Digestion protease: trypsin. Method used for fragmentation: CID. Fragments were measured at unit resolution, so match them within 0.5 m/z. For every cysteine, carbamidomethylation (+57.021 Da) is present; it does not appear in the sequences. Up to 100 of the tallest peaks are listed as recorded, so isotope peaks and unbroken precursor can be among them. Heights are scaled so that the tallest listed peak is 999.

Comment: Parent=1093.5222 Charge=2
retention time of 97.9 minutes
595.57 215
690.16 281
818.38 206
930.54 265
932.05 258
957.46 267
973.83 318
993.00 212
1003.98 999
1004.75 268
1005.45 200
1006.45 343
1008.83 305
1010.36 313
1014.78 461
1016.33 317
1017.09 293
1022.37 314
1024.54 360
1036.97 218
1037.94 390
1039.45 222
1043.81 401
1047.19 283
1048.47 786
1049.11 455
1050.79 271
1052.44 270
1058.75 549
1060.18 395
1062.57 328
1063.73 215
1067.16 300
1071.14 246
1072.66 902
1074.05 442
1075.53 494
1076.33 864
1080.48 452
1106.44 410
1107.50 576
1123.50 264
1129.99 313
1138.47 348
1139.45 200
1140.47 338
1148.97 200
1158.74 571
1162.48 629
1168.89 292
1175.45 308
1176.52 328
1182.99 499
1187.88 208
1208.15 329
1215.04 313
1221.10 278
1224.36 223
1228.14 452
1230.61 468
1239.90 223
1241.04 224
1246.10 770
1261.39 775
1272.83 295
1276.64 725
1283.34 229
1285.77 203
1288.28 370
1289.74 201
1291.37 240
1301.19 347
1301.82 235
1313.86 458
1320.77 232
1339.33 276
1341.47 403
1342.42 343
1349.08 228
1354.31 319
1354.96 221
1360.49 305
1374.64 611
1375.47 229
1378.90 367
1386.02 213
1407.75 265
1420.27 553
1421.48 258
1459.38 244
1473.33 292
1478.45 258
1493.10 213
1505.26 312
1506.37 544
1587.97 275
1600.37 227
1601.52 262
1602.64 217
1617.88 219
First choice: NDLQLQVQAEADGLADAEER at M+1
Confidence: possible
Precursor neutral mass: 2185.030 Da (M+1 peak)
Ions assigned: 690.16 = y6; 957.46 = y9-H2O; 1010.36 = b9; 1175.45 = y11; 1374.64 = y13; 1375.47 = y13+i; 1601.52 = y15; 1602.64 = y15+i